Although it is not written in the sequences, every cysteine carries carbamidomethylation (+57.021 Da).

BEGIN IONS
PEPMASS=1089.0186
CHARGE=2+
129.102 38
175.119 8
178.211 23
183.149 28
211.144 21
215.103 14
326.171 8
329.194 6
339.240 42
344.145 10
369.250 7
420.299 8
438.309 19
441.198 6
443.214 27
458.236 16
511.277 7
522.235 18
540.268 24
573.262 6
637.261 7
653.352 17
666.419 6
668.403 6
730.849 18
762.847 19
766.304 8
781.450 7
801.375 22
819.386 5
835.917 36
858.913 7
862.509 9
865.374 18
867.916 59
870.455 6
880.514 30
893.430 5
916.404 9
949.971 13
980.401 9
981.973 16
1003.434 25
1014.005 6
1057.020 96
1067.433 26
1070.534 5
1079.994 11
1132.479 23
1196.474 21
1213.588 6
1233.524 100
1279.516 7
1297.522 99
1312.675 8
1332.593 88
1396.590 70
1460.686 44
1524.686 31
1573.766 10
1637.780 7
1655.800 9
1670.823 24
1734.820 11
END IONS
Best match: VDLDPIKVTESDVEDEM[+15.9949]AR (confidence 0.99)
Formula: C90H149N23O37S
Calculated mass: 2176.0205 Da
Precursor error: +1.0 ppm
Share of listed intensity explained: 91%
Residues whose order the peaks leave open: V1-D2, L3-D4, E16-A18
Annotation: 175.12 is y1, 183.15 is int PI-28, 211.14 is int PI, 215.10 is b2, 326.17 is int LDP, 329.19 is y3-64, 339.24 is int PIK, 344.15 is int DLD, 438.31 is int PIKV, 441.20 is int DLDP, 443.21 is b4, 458.24 is y4-64, 522.24 is y4, 540.27 is b5, 573.26 is y5-64, 637.26 is y5, 653.35 is b6, 668.40 is int PIKVTE, 730.85 is y13-64(2+), 762.85 is y13(2+), 766.30 is y6, 781.45 is b7, 801.38 is y7-64, 819.39 is y14(2+), 835.92 is y15-64(2+), 858.91 is y15-18(2+), 862.51 is b8-18, 865.37 is y7, 867.92 is y15(2+), 880.51 is b8, 916.40 is y8-64, 949.97 is y17-64(2+), 980.40 is y8, 981.97 is y17(2+), 1003.43 is y9-64, 1057.02 is precursor-64(2+), 1067.43 is y9, 1132.48 is y10-64, 1196.47 is y10, 1233.52 is y11-64, 1279.52 is y11-18, 1297.52 is y11, 1312.68 is b12, 1332.59 is y12-64, 1396.59 is y12, 1460.69 is y13-64, 1524.69 is y13, 1573.77 is y14-64, 1637.78 is y14, 1655.80 is b15, 1670.82 is y15-64, 1734.82 is y15

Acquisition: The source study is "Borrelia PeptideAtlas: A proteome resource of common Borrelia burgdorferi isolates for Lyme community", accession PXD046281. The sample derives from Borreliella burgdorferi. The sample: run type: fraction series; strain: B31-5A4; extract: total proteome, high pH reversed-phase fractionation; fraction: fraction 9.